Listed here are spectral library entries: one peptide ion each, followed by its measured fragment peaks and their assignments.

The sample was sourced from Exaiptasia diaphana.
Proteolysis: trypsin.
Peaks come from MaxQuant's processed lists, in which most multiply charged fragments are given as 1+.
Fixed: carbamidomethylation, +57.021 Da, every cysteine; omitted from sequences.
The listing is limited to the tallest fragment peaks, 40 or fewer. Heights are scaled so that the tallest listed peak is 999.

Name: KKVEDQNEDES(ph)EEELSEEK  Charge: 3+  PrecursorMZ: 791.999
* m/z 112.051 (I 145)
* m/z 129.103 (I 516) [b2++]
* m/z 130.087 (I 95) [y1-NH3]
* m/z 136.063 (I 370)
* m/z 147.114 (I 126) [y1]
* m/z 152.057 (I 95)
* m/z 199.072 (I 96)
* m/z 226.084 (I 81)
* m/z 240.135 (I 89)
* m/z 244.094 (I 114)
* m/z 258.146 (I 196) [y2-H2O]
* m/z 276.157 (I 184) [y2]
* m/z 312.051 (I 97)
* m/z 330.061 (I 111)
* m/z 387.189 (I 106) [y3-H2O]
* m/z 492.232 (I 376) [y4]
* m/z 600.339 (I 109) [b5]
* m/z 605.317 (I 249) [y5]
* m/z 679.351 (I 177)
* m/z 734.360 (I 228) [y6]
* m/z 842.441 (I 89) [b7]
* m/z 863.403 (I 229) [y7]
* m/z 920.414 (I 93)
* m/z 1061.471 (I 111) [y9-H3PO4]
* m/z 1086.511 (I 84) [b9]
* m/z 1190.508 (I 105) [y10-H3PO4]
* m/z 1305.538 (I 151) [y11-H3PO4]
* m/z 2000.987 (I 105)
* m/z 2019.010 (I 290)
* m/z 2037.026 (I 347)
* m/z 2043.003 (I 243)
* m/z 2054.038 (I 158)
* m/z 2061.026 (I 540)
* m/z 2078.047 (I 999)
* m/z 2096.056 (I 217)
* m/z 2115.996 (I 103)
* m/z 2134.003 (I 160)
* m/z 2158.998 (I 249)
* m/z 2176.021 (I 410)
* m/z 2276.008 (I 99)
Estimated confidence: very strong, 99%

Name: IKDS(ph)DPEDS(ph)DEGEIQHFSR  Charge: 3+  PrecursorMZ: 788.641
* m/z 110.072 (I 112) [immonium H]
* m/z 129.103 (I 999)
* m/z 175.120 (I 145) [y1]
* m/z 187.072 (I 60) [EG internal]
* m/z 199.109 (I 98) [PE-CO internal]
* m/z 226.120 (I 57)
* m/z 227.104 (I 126) [PE internal]
* m/z 242.187 (I 130) [b2]
* m/z 262.152 (I 236) [y2]
* m/z 285.136 (I 59) [HF internal]
* m/z 300.084 (I 110)
* m/z 328.668 (I 53) [y5-H2O++]
* m/z 342.131 (I 96) [DPE internal]
* m/z 357.214 (I 91) [b3]
* m/z 409.221 (I 391) [y3]
* m/z 428.179 (I 118)
* m/z 526.183 (I 186)
* m/z 541.264 (I 204) [b5-H3PO4]
* m/z 546.281 (I 873) [y4]
* m/z 639.241 (I 171) [b5]
* m/z 657.313 (I 183) [y5-NH3]
* m/z 674.340 (I 720) [y5]
* m/z 841.291 (I 67)
* m/z 916.468 (I 113) [y7]
* m/z 973.489 (I 556) [y8]
* m/z 1083.521 (I 116)
* m/z 1102.533 (I 262) [y9]
* m/z 1164.414 (I 82) [b10-H3PO4]
* m/z 1286.584 (I 152) [y11-H3PO4]
* m/z 1381.546 (I 57)
* m/z 1384.587 (I 65)
* m/z 1401.609 (I 380) [y12-H3PO4]
* m/z 1477.634 (I 56)
* m/z 1512.644 (I 101)
* m/z 1530.655 (I 87) [y13-H3PO4]
* m/z 1591.677 (I 109)
* m/z 1609.694 (I 234)
* m/z 1627.706 (I 956) [y14-H3PO4]
* m/z 1926.784 (I 149)
* m/z 2054.883 (I 129)
Estimated confidence: very strong, 98%